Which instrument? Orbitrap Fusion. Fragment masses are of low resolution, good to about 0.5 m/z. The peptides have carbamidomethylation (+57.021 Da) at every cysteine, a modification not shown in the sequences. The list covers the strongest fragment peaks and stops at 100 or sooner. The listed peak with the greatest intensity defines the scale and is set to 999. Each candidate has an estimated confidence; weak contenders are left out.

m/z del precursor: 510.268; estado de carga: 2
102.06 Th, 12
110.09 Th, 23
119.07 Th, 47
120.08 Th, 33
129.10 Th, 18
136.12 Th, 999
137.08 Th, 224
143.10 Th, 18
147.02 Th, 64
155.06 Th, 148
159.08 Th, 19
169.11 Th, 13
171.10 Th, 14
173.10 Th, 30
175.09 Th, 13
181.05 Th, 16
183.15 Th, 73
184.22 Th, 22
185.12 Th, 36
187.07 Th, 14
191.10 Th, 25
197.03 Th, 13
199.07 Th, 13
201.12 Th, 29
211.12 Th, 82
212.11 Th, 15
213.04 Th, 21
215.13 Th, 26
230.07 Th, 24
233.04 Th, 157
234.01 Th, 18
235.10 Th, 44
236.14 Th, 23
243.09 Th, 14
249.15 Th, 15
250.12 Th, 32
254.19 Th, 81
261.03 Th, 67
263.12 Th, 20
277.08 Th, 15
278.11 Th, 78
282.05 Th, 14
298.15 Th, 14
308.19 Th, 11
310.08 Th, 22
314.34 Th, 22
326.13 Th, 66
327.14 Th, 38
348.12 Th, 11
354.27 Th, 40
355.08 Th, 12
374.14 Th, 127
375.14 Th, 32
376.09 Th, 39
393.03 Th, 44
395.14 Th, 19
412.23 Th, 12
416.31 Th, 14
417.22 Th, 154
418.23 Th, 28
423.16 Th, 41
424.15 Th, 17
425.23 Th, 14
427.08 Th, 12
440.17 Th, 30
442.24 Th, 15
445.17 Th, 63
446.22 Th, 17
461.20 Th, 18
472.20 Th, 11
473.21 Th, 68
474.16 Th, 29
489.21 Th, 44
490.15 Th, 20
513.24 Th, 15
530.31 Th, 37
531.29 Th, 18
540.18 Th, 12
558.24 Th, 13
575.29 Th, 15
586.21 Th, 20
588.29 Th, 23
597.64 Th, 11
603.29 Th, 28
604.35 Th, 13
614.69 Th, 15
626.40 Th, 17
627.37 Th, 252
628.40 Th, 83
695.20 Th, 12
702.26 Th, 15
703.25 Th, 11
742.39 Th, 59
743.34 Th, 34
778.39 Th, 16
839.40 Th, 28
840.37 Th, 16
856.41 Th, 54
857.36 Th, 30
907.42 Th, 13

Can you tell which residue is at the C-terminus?
It is lysine (K).

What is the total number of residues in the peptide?
It has 8 residues.

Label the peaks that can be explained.
m/z 155.06: y1
m/z 250.12: a2
m/z 254.19: y2
m/z 261.03: b2-NH3
m/z 278.11: b2
m/z 376.09: b3-NH3
m/z 393.03: b3
m/z 417.22: y3
m/z 418.23: y3 isotope
m/z 473.21: b4-NH3
m/z 474.16: b4-NH3 isotope
m/z 530.31: y4
m/z 603.29: b5
m/z 604.35: b5 isotope
m/z 627.37: y5
m/z 628.40: y5 isotope
m/z 742.39: y6
m/z 743.34: y6 isotope
m/z 839.40: y7-NH3
m/z 840.37: y7-NH3 isotope
m/z 856.41: y7
m/z 857.36: y7 isotope

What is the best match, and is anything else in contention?
YNDPIYVK[Label:13C(6)15N(2)] - 99%

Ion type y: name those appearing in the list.
y1, y2, y3, y4, y5, y6 and y7.

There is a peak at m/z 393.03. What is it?
m/z 393.03 = b3; the first 3 residues (YND), charge 1+.

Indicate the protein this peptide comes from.
AP-1 complex subunit beta-1 (AP1B1, Q10567), residues 328 to 335; it is shared, with other genes numbering 1.

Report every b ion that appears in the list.
b2, b3 and b5.